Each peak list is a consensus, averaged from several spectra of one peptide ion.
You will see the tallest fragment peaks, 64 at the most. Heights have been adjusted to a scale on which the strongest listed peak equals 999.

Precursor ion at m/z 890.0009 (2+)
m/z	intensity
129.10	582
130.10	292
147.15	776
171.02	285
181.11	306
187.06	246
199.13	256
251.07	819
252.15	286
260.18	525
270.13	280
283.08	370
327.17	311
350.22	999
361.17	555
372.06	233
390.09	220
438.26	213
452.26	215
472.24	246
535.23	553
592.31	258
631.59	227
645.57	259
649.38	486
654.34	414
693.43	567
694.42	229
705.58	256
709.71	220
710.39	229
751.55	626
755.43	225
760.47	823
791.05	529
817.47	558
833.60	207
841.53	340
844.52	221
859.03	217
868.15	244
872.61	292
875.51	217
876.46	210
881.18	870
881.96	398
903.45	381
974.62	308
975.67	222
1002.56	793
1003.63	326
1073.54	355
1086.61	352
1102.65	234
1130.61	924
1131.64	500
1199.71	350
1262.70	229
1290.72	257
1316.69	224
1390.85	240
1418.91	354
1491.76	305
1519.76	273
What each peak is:
y1+ +K	147.15
y2+ +L	260.18
y3+ +T	361.17
y5+ +C(cam)Q	649.38
y9+	1086.61
y13++	755.43
y14++ +A	791.05
y15++ +T	841.53
b2+ +PT	199.13
b3+ +A	270.13
b4+ +G	327.17
b7+ +PLR	693.43
b9+ +PI	903.45
b9++	452.26
b10+ +V	1002.56
b11+ +Q	1130.61
b12+ +C(cam)	1290.72
b13+ +Q	1418.91
b14+ +T	1519.76
y1-H2O+	129.10
y4-NH3+	472.24
b2-H2O+	181.11
a2+	171.02
a9+	875.51
a11+	1102.65
a12+	1262.70
a13+	1390.85
precursor-H2O++	881.18
b7+ iso1	694.42
b10+ iso1	1003.63
b11+ iso1	1131.64
Potential peptides: {"PTAGPLRPIVQC(cam)QTLK": 0.99}
Modified residues: carbamidomethylation on C12
Molecular formula: C78H135N23O22S
Bonds covered: 12 of 15

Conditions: Origin (species): Zea mays. Acquired with HCD fragmentation. Fragment tolerance: 0.5 m/z.